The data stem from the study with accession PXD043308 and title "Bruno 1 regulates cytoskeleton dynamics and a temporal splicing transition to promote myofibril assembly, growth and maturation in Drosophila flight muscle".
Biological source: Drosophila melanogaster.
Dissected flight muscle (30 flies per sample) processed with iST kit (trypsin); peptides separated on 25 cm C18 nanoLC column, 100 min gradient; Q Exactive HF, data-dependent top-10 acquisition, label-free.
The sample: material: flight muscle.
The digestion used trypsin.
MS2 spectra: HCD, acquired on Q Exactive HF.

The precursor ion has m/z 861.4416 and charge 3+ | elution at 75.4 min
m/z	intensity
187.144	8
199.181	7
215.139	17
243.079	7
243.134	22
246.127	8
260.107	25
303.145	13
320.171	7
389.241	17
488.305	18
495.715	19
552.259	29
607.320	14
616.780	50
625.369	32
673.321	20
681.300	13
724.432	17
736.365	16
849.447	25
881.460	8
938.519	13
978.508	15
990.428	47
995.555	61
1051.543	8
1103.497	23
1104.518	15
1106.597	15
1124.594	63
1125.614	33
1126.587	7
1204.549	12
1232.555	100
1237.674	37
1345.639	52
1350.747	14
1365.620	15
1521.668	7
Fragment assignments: 389.241 -> y3 +LEK; 488.305 -> y4 +V; 625.369 -> y5 +H; 724.432 -> y6 +V; 938.519 -> y8 +DV; 995.555 -> y9 +G; 1124.594 -> y10 +E; 1237.674 -> y11 +L; 1350.747 -> y12 +L; 320.171 -> b2 +YR; 990.428 -> b8; 495.715 -> b8++; 1103.497 -> b9 +L; 552.259 -> b9++; 1232.555 -> b10 +E; 616.780 -> b10++; 1345.639 -> b11 +L; 673.321 -> b11++; 978.508 -> y9-NH3; 1106.597 -> y10-H2O; 303.145 -> b2-NH3; 1204.549 -> a10; 215.139 -> internal-EL-CO; 243.134 -> internal-EL
Candidates, best first:
- YRPQNSDELELLEGDVVHVLEK, almost certain
PTMs: none; Chemical formula: C113H180N30O39; Calculated monoisotopic mass: 2581.3024 Da; Precursor mass error: +0.2 ppm; Intensity explained: 77%; Observed mass: 2581.303 Da